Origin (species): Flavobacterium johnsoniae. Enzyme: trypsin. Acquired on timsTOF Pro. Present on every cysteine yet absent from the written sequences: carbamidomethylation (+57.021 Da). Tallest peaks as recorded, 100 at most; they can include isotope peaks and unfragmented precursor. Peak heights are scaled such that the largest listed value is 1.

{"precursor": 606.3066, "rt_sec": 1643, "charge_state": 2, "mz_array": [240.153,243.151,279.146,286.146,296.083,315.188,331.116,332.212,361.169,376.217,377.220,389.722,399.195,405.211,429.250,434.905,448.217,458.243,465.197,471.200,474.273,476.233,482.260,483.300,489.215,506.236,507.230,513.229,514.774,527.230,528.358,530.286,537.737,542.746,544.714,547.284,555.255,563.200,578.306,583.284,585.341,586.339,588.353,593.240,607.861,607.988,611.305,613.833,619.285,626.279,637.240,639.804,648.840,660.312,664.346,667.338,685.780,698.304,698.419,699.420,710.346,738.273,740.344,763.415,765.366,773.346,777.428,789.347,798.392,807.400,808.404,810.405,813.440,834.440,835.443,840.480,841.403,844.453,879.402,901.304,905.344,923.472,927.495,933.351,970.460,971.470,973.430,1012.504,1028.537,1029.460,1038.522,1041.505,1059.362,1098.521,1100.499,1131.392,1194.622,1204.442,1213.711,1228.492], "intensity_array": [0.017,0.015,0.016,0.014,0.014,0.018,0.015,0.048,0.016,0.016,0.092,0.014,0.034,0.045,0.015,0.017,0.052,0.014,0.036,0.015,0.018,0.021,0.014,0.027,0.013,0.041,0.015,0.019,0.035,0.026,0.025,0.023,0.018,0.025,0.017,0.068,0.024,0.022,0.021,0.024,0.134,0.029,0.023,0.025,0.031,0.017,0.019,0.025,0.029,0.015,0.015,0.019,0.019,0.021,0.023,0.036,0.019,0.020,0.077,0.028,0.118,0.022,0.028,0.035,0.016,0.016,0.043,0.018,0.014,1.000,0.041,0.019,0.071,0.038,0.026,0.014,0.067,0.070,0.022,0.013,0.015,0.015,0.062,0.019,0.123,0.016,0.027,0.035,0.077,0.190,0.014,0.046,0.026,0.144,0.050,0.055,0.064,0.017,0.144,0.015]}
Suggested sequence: IGAYPYVDASR
Confidence: almost certain
Monoisotopic mass: 1210.5982 Da
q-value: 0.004
Specificity: one end was not made by the enzyme
Explained peaks:
- y4, 448.22
- y5, 547.28
- y6, 710.35
- y7, 807.40
- y8, 970.46
- y9, 1041.51
- y10, 1098.52
- b4, 405.21
- a4, 377.22
- y7 13C, 808.40
- y8 13C, 971.47